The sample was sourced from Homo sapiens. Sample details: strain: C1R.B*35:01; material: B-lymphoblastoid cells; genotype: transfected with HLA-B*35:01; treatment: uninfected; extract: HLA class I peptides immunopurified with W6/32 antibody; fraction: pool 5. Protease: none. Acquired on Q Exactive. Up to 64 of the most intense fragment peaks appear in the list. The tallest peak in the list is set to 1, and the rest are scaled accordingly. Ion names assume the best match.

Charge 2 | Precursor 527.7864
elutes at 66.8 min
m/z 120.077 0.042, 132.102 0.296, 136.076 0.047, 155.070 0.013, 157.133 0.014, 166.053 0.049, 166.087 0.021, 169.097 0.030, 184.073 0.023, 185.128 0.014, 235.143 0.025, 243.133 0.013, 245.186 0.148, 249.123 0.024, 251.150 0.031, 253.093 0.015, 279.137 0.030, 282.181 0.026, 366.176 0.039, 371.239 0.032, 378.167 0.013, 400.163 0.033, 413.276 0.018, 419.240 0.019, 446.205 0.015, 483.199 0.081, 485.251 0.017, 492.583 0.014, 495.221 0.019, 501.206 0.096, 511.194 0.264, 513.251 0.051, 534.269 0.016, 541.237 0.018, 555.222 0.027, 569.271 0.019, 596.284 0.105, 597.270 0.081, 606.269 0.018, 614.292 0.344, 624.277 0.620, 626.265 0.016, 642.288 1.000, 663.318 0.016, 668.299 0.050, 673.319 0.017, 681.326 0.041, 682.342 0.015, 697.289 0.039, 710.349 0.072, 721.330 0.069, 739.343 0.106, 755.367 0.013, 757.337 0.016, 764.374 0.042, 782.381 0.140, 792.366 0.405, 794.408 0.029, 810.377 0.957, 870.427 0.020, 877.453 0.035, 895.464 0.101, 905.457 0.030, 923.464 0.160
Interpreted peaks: y1 (132.102) | int(AL-CO) (157.133) | int(PA) (169.097) | int(AL) (185.128) | y2 (245.186) | a2 (249.123) | int(HL) (251.150) | int(DH) (253.093) | int(LPA) (282.181) | int(DHL) (366.176) | int(FDH) (400.163) | y4 (413.276) | int(HLPA) (419.240) | b4-H2O (511.194) | a5 (614.292) | b5-H2O (624.277) | b5 (642.288) | b6-H2O (721.330) | b6 (739.343) | a7 (782.381) | b7-H2O (792.366) | b7 (810.377) | a8 (895.464) | b8-H2O (905.457) | b8 (923.464)
Candidate: EFDHLPALL
Confidence in the match: high, 98%
Elemental formula: C50H75N11O14
Monoisotopic mass: 1053.5495 Da
Error: +8.3 ppm
Intensity explained: 79%
Bond coverage: 4 of 8
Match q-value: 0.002
Source protein: Crk-like protein (CRKL, P46109)
Protein positions: 77-85
Protein's organism: Homo sapiens